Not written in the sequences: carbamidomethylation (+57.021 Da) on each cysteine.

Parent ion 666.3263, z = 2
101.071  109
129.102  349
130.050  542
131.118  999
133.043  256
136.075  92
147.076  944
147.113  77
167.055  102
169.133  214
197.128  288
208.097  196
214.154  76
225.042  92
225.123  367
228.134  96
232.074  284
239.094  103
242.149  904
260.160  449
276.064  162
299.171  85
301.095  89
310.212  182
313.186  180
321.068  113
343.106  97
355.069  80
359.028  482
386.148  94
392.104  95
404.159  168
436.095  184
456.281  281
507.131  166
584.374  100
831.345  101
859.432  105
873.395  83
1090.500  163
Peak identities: 147.076 is y1+ +Q | 260.160 is y2+ +L | 456.281 is y4+ +PV | 584.374 is y5+ +K | 859.432 is y7+ +CD | 1090.500 is y9+ +AC | 242.149 is b2+ +LQ | 313.186 is b3+ +A | 130.050 is y1-NH3+ | 225.123 is b2-NH3+ | 214.154 is a2+ | 169.133 is internal-PV-CO | 197.128 is internal-PV | 232.074 is internal-AC | 276.064 is internal-CD | 310.212 is internal-PVL | 321.068 is internal-CC | 392.104 is internal-ACC | 404.159 is internal-CDK | 436.095 is internal-CCD | 507.131 is internal-ACCD | 101.071 is Imm-Q | 133.043 is Imm-C(cam)
Hits:
1. LQACCDKPVLQ, probability 99%
Calculated monoisotopic mass: 1330.6373 Da
Mass error: +0.5 ppm
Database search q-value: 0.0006
Protein: Albumin (Alb, P02770)
Residues: 299-309
Species: Rattus norvegicus
Observed mass: 1330.638 Da
Cleavage: one end was not made by the enzyme

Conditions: The biological material was derived from Rattus norvegicus. Experimental condition: method: nanoLC-MS/MS, data-dependent acquisition, label-free. Proteins were subjected to digestion with trypsin.